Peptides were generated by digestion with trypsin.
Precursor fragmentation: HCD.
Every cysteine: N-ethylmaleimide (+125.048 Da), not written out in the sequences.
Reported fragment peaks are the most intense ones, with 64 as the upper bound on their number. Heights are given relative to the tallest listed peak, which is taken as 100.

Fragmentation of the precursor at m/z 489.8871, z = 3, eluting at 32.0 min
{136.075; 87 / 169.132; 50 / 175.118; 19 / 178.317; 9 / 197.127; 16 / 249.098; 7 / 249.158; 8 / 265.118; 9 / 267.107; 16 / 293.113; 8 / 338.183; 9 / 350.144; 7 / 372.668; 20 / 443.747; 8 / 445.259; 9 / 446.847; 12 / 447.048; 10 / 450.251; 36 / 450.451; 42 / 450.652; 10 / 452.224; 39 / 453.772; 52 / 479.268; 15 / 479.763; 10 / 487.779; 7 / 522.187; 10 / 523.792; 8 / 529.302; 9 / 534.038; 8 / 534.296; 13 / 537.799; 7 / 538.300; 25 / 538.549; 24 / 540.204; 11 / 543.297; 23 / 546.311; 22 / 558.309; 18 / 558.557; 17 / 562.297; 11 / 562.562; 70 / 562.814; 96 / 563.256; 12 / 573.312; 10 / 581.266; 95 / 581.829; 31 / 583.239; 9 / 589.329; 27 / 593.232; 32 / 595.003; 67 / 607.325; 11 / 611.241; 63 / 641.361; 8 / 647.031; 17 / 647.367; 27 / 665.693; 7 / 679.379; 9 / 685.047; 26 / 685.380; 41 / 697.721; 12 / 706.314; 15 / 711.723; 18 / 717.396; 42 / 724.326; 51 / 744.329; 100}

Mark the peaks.
y5	744.33
y4	581.27
immonium Y	136.08
b6	611.24
b7	724.33
y3	452.22
b6-H2O	593.23
y5²⁺	372.67
y1	175.12
b2	267.11
b7-H2O	706.31
y4-H2O	563.26
b5	540.20
y2	338.18
b3-H2O	350.14
b2-H2O	249.10

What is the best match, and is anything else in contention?
EHTN(+0.98)GALYENYR, probability 95%